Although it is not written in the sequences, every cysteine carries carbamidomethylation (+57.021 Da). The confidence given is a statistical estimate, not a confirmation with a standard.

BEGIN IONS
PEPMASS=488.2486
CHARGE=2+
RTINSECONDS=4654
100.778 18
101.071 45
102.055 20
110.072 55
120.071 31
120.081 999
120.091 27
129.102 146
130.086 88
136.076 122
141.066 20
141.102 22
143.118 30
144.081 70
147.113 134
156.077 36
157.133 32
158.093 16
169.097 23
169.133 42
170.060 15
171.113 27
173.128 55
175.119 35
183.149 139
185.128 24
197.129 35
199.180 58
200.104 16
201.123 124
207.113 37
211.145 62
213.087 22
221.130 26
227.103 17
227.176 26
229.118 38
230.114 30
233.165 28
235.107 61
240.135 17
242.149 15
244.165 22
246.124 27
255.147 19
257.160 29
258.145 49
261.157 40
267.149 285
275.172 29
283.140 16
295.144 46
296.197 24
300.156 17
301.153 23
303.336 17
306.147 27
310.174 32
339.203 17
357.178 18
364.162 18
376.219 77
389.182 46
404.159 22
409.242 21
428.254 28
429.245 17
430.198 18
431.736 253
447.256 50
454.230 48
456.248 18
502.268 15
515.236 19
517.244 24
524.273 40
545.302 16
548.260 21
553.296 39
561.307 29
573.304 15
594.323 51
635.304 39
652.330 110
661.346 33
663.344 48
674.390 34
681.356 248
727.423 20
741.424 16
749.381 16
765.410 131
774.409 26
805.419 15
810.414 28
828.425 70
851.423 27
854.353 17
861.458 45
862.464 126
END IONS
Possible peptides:
- FFSFATQK, 0.99
Modifications: none; Formula: C48H66N10O12; Theoretical neutral mass: 974.4862 Da; Error: -3.6 ppm; Share of listed intensity explained: 48%; Backbone bonds with an ion: 7 of 7; Neutral mass: 974.483 Da; Peptide ends: one end was not made by the enzyme; Order not fixed by the main ion series: none
What each peak is: 101.07 -> Q immonium, 120.08 -> F immonium, 129.10 -> y1-18, 130.09 -> y1-17, 147.11 -> y1, 207.11 -> internal FS-28, 230.11 -> internal TQ, 235.11 -> internal FS, 257.16 -> y2-18, 258.15 -> y2-17, 267.15 -> a2, 275.17 -> y2, 283.14 -> internal ATQ-18, 295.14 -> b2, 301.15 -> internal ATQ, 306.15 -> internal SFA, 364.16 -> b3-18, 376.22 -> y3, 429.25 -> y4-18, 447.26 -> y4, 594.32 -> y5, 663.34 -> y6-18, 681.36 -> y6, 810.41 -> y7-18, 828.43 -> y7

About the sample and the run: Protease: trypsin. Fragmentation | HCD.